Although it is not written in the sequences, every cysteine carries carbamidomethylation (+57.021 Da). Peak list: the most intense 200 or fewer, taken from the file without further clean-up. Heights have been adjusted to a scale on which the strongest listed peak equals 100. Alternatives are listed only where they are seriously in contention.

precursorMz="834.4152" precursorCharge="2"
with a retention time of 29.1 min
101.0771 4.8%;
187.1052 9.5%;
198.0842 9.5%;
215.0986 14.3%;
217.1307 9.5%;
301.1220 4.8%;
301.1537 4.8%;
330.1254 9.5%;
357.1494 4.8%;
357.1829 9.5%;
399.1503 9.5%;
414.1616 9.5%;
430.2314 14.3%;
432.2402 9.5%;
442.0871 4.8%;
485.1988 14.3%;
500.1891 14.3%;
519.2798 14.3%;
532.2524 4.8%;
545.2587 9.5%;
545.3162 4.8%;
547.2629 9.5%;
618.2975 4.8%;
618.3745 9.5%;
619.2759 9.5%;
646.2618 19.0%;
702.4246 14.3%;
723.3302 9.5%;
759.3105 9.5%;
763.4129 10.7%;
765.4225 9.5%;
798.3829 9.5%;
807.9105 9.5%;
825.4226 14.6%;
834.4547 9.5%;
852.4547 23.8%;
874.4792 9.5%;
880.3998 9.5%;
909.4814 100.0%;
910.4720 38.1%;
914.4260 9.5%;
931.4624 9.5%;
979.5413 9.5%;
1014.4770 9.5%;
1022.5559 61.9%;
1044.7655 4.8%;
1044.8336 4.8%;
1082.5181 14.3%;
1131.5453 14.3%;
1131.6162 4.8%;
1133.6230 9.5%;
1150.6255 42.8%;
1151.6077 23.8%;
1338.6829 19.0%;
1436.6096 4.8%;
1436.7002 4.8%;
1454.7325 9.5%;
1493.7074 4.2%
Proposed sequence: DVDSTQLGSFVSSVAR, 99%
Monoisotopic mass: 1666.8162 Da
Cleavages seen: 9 of 15
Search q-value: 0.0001
Order not shown by the fragments: D1-V2, S4-T5, F10-V11, S12-A15
Peak labels: y5+ (519.2798), y7+ (765.4225), y8+ (852.4547), y9+ (909.4814), y10+ (1022.5559), y11+ (1150.6255), y13+ (1338.6829), b2+ (215.0986), b3+ (330.1254), b6+ (646.2618), b15+ (1493.7074), y14-NH3+ (1436.7002), b4-H2O+ (399.1503), b5-H2O+ (500.1891), b11-H2O+ (1131.5453), a2+ (187.1052), p-H2O++ (825.4226)

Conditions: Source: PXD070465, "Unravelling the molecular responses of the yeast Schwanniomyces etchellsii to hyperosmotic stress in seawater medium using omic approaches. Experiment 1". Sample details: organism: Schwanniomyces etchellsii; strain: CECT 11406; material: yeast cells. Cleavage enzyme: trypsin. Which instrument? TripleTOF 6600+.